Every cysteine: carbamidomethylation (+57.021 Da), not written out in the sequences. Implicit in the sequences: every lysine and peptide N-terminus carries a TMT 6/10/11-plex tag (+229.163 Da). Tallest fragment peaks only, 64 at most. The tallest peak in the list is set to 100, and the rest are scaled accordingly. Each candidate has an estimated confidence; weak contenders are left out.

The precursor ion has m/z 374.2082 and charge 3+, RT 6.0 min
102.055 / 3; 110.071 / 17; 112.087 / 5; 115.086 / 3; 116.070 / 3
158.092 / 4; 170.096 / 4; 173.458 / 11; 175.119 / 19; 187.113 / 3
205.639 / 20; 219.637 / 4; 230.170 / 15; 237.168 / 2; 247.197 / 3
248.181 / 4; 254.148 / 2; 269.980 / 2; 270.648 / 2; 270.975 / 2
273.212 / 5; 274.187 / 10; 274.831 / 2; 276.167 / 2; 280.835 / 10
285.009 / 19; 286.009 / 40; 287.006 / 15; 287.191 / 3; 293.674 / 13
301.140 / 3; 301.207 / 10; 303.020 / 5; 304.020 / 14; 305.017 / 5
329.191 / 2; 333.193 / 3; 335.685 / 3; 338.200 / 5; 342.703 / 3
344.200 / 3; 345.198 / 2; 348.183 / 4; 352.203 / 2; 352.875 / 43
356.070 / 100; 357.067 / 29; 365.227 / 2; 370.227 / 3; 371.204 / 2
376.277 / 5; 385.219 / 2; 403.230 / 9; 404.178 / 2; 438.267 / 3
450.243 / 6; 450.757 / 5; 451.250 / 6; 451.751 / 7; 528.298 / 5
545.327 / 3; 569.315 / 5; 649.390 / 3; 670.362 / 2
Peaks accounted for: 175.12 is y1 +R | 276.17 is y2 +T | 187.11 is y3++ +P | 293.67 is y5++ +GR | 344.20 is y6++ +T | 287.19 is b1 +G | 158.09 is y1-NH3 | 569.32 is y5-NH3 | 670.36 is y6-NH3 | 335.69 is y6-NH3++ | 370.23 is b2-CH4SO | 528.30 is b4-CH4SO | 352.88 is precursor-CH4SO+++ | 112.09 is immonium R-NH3 | 230.17 is whole tag
Peptide candidates:
- GM(+15.99)TGRPTR (fairly high, 90%)
PTMs: oxidation on M2 | Elemental formula: C42[13C]4H82N15[15N]O14S | Calculated mass: 1119.6022 Da | Precursor mass error: +0.5 ppm | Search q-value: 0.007 | Source protein: Cytosol aminopeptidase (LAP3, P28838) | Species: Homo sapiens | Observed mass: 1119.603 Da | Residues whose order the peaks leave open: G4-R5

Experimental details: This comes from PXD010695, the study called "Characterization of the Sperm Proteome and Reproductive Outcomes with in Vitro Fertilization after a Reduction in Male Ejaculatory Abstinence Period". Derived from Homo sapiens. Recorded for this sample: material: sperm from semen; clinical group: normal. The peptides result from digestion with trypsin. Spectra were acquired by HCD fragmentation; the instrument was Orbitrap Fusion.